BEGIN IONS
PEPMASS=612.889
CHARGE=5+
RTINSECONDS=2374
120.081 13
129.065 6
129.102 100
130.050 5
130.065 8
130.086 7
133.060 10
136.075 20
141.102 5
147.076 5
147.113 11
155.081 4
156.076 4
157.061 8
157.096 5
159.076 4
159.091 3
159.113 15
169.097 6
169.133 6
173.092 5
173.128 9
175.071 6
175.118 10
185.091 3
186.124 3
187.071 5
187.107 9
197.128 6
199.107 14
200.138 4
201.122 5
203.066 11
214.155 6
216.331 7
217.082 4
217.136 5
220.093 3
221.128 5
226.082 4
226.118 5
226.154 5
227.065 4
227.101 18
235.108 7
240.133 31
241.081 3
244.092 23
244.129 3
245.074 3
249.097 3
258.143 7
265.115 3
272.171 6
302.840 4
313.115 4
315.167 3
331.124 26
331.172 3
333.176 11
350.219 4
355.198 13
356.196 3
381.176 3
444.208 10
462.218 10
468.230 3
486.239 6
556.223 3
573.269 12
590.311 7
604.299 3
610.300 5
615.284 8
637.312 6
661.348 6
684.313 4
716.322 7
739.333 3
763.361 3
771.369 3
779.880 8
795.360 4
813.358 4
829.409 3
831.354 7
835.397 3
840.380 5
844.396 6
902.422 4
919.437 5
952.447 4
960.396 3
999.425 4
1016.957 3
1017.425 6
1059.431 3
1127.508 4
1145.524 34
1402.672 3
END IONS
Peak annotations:
  147.11 y1
  333.18 y3
  462.22 y4
  590.31 y5
  661.35 y6
  919.44 y8
  1145.52 y10
  573.27 y10^2+
  637.31 y11^2+
  1402.67 y12
  468.23 y12^3+
  779.88 y14^2+
  844.40 y15^2+
  952.45 y17^2+
  1016.96 y18^2+
  187.11 b2
  129.10 y1-H2O
  130.09 y1-NH3
  258.14 y2-H2O
  315.17 y3-H2O
  444.21 y4-H2O
  902.42 y8-NH3
  1127.51 y10-H2O
  771.37 y14-NH3^2+
  835.40 y15-H2O^2+
  169.10 b2-H2O
  159.11 a2
  313.12 int(SDQ-H2O)
  331.12 int(SDQ)
  355.20 int(PEK)
  486.24 int(PEKM)
  556.22 int(PEEEA)
  684.31 int(PEEEAK)
  716.32 int(PEKMET)
Rank 1: VSDQLPEKMETDEGVEKPEEEAKEGEK, confident
Elemental formula: C127H206N32O53S
Explained intensity: 47%
Observed mass: 3059.409 Da
Order not shown by the fragments: V1-S2, D3-M9, T11-D12, G14-V15, P18-E19, G25-E26

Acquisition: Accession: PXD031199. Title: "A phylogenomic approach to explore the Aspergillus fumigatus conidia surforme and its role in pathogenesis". The sample: material: conidial surface peptides (trypsin shaving); medium: potato dextrose agar. Digest: trypsin. Instrument used: Q Exactive HF.